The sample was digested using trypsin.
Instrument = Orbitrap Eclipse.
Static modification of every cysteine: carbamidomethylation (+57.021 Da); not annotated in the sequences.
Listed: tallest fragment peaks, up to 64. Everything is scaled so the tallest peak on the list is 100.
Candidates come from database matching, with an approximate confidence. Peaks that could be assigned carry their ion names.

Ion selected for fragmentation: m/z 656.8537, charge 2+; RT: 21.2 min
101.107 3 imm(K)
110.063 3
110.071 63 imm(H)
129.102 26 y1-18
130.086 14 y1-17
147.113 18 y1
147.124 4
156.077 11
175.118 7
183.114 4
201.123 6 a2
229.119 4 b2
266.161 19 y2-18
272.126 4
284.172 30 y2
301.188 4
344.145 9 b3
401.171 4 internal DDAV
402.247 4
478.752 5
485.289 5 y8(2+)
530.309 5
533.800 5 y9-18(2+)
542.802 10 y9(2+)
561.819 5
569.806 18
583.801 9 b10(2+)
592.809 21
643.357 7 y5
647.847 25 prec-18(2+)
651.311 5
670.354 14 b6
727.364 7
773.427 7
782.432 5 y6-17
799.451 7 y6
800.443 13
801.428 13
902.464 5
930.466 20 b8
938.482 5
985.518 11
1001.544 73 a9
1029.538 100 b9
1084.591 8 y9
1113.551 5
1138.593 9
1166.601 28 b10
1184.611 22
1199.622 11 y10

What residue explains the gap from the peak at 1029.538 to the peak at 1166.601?
The spacing comes out at 137.063. That corresponds to histidine (H), residue mass 137.059.

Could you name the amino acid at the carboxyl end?
Lysine, K.

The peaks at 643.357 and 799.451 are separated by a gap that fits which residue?
The gap equals 156.094 and corresponds to arginine (R), which has a residue mass of 156.101.

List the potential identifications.
LDDAVRPYVHK (prob. 0.99)
Likely co-fragmented peptide: GAAGANAGNVQNLR, charge 2, m/z 656.84; its peaks: 175.12 = y1, 402.25 = y3, 530.31 = y4, 800.44 = y7, 985.52 = y9, 1184.61 = y12